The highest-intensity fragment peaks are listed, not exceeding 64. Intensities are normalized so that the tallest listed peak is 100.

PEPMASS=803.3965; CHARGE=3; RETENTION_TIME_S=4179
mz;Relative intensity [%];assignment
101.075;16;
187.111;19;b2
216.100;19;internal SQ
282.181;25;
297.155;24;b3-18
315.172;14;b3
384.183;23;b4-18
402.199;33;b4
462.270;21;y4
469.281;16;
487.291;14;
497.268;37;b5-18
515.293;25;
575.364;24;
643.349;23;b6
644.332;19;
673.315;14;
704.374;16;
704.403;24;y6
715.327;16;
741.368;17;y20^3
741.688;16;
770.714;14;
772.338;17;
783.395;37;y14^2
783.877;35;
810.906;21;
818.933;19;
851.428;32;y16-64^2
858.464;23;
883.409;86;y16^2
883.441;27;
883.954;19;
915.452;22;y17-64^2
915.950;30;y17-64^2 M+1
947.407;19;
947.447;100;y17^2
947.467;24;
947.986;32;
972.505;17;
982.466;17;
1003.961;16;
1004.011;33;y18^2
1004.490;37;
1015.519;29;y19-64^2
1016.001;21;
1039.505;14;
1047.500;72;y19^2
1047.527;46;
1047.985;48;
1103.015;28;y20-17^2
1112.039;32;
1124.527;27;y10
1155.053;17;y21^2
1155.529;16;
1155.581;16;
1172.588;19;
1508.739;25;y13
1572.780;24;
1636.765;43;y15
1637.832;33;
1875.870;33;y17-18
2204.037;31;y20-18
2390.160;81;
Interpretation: VSQSLQEAGDRISDM[Oxidation]AEISTVR
Confidence: 99%
Molecular formula: C97H166N30O39S
Calculated monoisotopic mass: 2407.1649 Da
Precursor error: +1.1 ppm
Explained intensity: 50%
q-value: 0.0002

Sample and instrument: The analysed material came from Fasciola hepatica. Conditions of this sample: material: extracellular vesicles from excretory-secretory products; time: adult stage, 5 h culture; extract: gravity flow dialysis isolation. The proteins underwent trypsin digestion.